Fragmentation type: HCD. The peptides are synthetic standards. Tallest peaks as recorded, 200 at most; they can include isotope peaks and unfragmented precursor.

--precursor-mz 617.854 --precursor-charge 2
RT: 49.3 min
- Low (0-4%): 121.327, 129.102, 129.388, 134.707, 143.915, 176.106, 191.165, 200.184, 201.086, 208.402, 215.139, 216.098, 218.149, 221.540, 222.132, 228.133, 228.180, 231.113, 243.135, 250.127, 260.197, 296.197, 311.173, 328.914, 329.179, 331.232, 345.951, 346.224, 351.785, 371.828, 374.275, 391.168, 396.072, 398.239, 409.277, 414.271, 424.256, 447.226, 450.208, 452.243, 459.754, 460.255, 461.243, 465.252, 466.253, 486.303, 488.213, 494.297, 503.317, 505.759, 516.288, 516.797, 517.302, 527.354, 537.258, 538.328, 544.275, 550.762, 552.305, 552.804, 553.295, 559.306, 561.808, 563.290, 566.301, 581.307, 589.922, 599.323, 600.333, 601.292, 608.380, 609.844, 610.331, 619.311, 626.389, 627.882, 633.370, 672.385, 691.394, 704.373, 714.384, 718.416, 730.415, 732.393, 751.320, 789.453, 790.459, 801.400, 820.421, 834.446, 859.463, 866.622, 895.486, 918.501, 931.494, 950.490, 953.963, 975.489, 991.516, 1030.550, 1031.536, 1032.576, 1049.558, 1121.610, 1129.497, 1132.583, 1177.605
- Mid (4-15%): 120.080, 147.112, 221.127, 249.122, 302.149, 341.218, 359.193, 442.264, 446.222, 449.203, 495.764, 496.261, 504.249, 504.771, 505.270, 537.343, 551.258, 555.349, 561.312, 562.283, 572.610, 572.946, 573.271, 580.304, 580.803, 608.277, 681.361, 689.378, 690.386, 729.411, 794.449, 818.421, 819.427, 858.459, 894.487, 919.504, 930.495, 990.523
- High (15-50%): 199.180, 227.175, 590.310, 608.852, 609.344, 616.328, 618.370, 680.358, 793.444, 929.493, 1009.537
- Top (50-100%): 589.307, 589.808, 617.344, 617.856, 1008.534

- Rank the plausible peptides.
  LLNTLADYLAK 99%

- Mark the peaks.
  129.102 = y1-H2O | 147.112 = y1 | 199.180 = a2 | 200.184 = a2 M+1 | 215.139 = int(TL) | 216.098 = int(NT) | 218.149 = y2 | 227.175 = b2 | 228.133 = int(LN) | 228.180 = b2 M+1 | 311.173 = int(LNT-H2O) | 329.179 = int(LNT) | 331.232 = y3 | 341.218 = b3 | 414.271 = a4 | 424.256 = b4-H2O | 442.264 = b4 | 494.297 = y4 | 495.764 = y9-H2O++ | 496.261 = y9-H2O++ M+1 | 504.771 = y9++ | 505.270 = y9++ M+1 | 527.354 = a5 | 537.343 = b5-H2O | 538.328 = b5-NH3 | 552.305 = y10-H2O++ | 552.804 = y10-NH3++ | 555.349 = b5 | 561.312 = y10++ | 561.808 = y10++ M+1 | 608.380 = b6-H2O | 608.852 = precursor-H2O++ | 609.344 = precursor-NH3++ | 609.844 = precursor-NH3++ M+1 | 617.856 = precursor++ | 626.389 = b6 | 680.358 = y6 | 681.361 = y6 M+1 | 793.444 = y7 | 794.449 = y7 M+1 | 894.487 = y8 | 895.486 = y8 M+1 | 990.523 = y9-H2O | 1008.534 = y9 | 1009.537 = y9 M+1 | 1121.610 = y10

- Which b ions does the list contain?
  b2, b3, b4, b5 and b6.

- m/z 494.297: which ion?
  Ion: y4. m/z: 494.297. Corresponds to the last 4 residues (YLAK), charge 1+.

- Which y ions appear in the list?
  y1, y2, y3, y4, y6, y7, y8, y9 and y10.